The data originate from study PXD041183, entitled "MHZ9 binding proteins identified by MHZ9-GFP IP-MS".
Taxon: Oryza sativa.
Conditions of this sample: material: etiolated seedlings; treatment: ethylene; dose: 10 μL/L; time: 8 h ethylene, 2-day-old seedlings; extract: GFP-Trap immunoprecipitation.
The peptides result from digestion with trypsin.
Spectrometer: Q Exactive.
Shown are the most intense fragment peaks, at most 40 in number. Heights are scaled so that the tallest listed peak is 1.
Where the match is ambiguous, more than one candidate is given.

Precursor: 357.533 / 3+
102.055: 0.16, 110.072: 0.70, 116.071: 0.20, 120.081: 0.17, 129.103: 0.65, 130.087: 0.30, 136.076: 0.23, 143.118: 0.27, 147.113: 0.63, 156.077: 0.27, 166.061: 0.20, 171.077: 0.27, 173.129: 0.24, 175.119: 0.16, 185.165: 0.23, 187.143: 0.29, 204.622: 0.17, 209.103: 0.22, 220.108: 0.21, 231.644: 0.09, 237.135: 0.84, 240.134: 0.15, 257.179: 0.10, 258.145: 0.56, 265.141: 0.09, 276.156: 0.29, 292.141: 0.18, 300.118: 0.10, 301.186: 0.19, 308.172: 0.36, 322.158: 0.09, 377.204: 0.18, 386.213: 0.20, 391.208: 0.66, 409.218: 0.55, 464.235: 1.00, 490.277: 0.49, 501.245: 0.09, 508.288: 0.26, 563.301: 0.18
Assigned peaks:
147.11	y1 +K
276.16	y2 +E
377.20	y3 +T
464.24	y4 +S
563.30	y5 +V
237.14	b2 +VH
308.17	b3 +A
409.22	b4 +T
508.29	b5 +V
129.10	y1-H2O
130.09	y1-NH3
258.15	y2-H2O
391.21	b4-H2O
490.28	b5-H2O
209.10	internal HA
102.06	E immonium
110.07	H immonium
Rank 1: VHATVVSTEK [0.99]
Formula: C46H79N13O16
Monoisotopic mass: 1069.5768 Da
Explained intensity: 66%
Backbone bonds with an ion: 8 of 9
Residues whose order the peaks leave open: V1-H2